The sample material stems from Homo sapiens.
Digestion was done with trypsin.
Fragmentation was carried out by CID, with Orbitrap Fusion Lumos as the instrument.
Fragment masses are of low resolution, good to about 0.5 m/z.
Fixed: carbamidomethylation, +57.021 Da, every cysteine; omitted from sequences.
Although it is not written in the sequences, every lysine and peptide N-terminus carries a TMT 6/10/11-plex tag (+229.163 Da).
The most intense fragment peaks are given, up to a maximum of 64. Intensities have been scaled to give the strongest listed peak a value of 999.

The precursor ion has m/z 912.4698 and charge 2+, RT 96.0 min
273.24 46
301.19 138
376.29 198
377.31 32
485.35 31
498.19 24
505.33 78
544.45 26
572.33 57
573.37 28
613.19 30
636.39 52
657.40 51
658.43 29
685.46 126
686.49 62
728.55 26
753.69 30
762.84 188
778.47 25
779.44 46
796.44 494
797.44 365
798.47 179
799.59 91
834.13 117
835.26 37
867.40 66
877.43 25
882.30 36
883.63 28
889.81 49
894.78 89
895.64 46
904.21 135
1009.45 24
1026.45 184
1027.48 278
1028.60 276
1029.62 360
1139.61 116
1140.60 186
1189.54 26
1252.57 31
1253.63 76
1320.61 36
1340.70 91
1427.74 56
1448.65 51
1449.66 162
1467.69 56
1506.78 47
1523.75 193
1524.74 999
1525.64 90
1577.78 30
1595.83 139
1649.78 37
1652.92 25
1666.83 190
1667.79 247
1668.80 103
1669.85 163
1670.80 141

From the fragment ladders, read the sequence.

The precursor m/z of 912.4698 at charge 2+ translates to a neutral mass of 1822.925 Da.

The y series goes from the C-terminus, and its starting value is water plus a proton (19.018):
y1 376.29: +357.27 = K(+229.16)
y2 505.33: +129.04 = E
y3 636.39: +131.06 = M
y4 796.44: +160.05 = C(+57.02)
y6 1026.45: +230.01 = a gap consistent with D + D, or E + T, or M + V
y7 1139.61: +113.16 = L/I
y8 1252.57: +112.96 = L/I
y ion 1523.75: +271.18 = a gap consistent with D + R
Interval from the last y ion to the full peptide (MH+): 300.18 = A with the terminal +229.16

b series, read from the N-terminus, beginning at a proton (1.007):
b1 301.19: +300.18 = A with the terminal +229.16
b3 485.35: +184.16 = a gap consistent with A + L/I, or P + S
b4 572.33: +86.98 = S
b5 685.46: +113.13 = L/I
b ion 1028.60: +343.14 = a gap, not read here
b ion 1448.65: +420.05 = a gap, not read here
Remainder from the last b ion to MH+ minus water: 357.27 = K(+229.16)

That gives A<184.16>SLL<230.01>CMEK; these steps do not settle the rest. L is written for L/I.

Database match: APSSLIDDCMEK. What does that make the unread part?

- PS: calculated 184.085, observed 184.16
- DD: calculated 230.054, observed 230.01
The whole peptide comes to 1822.921 Da, against 1822.925 measured.

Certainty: 0.99
Annotation: 273.24 is a1; 301.19 is b1; 376.29 is y1; 377.31 is y1 isotope; 485.35 is b3; 505.33 is y2; 544.45 is a4; 572.33 is b4; 573.37 is b4 isotope; 636.39 is y3; 657.40 is a5; 685.46 is b5; 686.49 is b5 isotope; 762.84 is y11²⁺; 778.47 is y4-H2O; 779.44 is y4-NH3; 796.44 is y4; 1009.45 is y6-NH3; 1026.45 is y6; 1028.60 is b8; 1139.61 is y7; 1252.57 is y8; 1448.65 is b11; 1506.78 is y11-NH3; 1523.75 is y11